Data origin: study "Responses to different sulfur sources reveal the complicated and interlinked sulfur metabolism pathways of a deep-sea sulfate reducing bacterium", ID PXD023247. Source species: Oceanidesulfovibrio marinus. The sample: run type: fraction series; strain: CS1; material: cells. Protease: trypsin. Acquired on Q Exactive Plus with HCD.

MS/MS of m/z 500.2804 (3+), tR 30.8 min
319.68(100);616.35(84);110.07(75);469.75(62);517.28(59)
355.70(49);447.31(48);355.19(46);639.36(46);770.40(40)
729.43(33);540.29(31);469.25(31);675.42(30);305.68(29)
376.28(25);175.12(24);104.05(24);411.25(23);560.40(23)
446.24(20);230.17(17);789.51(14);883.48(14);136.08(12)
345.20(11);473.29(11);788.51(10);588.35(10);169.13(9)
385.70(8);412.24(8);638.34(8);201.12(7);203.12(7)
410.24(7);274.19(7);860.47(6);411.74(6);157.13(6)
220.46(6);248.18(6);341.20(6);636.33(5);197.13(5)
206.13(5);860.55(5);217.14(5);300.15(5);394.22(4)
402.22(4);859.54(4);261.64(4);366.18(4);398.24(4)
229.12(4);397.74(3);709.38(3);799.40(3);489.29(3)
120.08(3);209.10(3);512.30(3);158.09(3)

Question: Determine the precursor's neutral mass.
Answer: Take the m/z, subtract 1.00728, multiply what remains by 3, and you get 1497.819 Da.

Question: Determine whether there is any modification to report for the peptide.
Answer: Yes. On the peptide: a TMT 6/10/11-plex tag on the N-terminus.

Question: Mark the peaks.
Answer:
175.12  y1 +R
274.19  y2 +V
411.25  y3 +H
206.13  y3++
540.29  y4 +E
639.36  y5 +V
770.40  y6 +M
385.70  y6++
883.48  y7 +I
446.24  b2 +(tmt)-TD
517.28  b3 +A
616.35  b4 +V
729.43  b5 +I
860.47  b6 +M
158.09  y1-NH3
394.22  y3-NH3
261.64  y4-H2O++
489.29  a3
588.35  a4
201.12  int VE-CO
229.12  int VE
366.18  int VEH
104.05  M immonium
110.07  H immonium
230.17  tag ion

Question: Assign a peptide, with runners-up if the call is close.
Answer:
  (tmt)-TDAVIMVEHVR - near certain, 99%

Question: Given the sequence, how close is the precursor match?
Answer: Calculated m/z: 500.2798; error: +1.2 ppm.